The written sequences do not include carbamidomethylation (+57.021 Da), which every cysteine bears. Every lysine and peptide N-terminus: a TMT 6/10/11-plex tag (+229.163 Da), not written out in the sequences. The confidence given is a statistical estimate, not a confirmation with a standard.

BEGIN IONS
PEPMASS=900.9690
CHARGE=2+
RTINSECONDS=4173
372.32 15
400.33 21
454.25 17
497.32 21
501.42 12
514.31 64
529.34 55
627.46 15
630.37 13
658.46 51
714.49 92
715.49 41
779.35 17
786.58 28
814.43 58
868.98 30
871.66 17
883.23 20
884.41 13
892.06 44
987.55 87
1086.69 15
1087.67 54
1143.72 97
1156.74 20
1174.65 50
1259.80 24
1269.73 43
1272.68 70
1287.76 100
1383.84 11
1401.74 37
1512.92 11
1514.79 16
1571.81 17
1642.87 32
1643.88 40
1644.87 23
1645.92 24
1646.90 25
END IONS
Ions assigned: 1287.76 is b11, 1143.72 is y13, 714.49 is y8, 987.55 is y11, 1272.68 is y14, 514.31 is y6, 814.43 is b6, 529.34 is b3, 1087.67 is b9, 658.46 is b4, 1174.65 is b10, 892.06 is parent-H2O++, 1269.73 is b11-H2O, 1401.74 is y15, 786.58 is a6, 1259.80 is a11, 400.33 is b2, 497.32 is y6-NH3, 1156.74 is b10-H2O, 1514.79 is y16, 372.32 is a2, 627.46 is y7, 1086.69 is y12, 630.37 is a4, 501.42 is a3, 1512.92 is b14
Candidate sequences:
1. GLEEGVSGESLPGAGGR [secure]
Chemical formula: C72[13C]4H126N21[15N]O28 | Calculated mass: 1799.9216 Da | Explained intensity: 77% | Organism: Homo sapiens | Precursor neutral mass: 1799.923 Da

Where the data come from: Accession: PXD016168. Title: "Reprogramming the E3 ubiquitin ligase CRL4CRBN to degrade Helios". Organism of origin: Homo sapiens. Recorded for this sample: run type: fraction series; strain: Jurkat; material: cells; health: T-cell acute lymphoblastic leukemia cell line; time: 4 hours; tmt channels: vehicle (DMSO) x3, ALV1 1 µM, ALV2 1 µM; fraction: 20. The peptides come from proteins digested with trypsin. MS instrument: Orbitrap Fusion Lumos | fragmentation: CID. Fragment masses are of low resolution, good to about 0.5 m/z.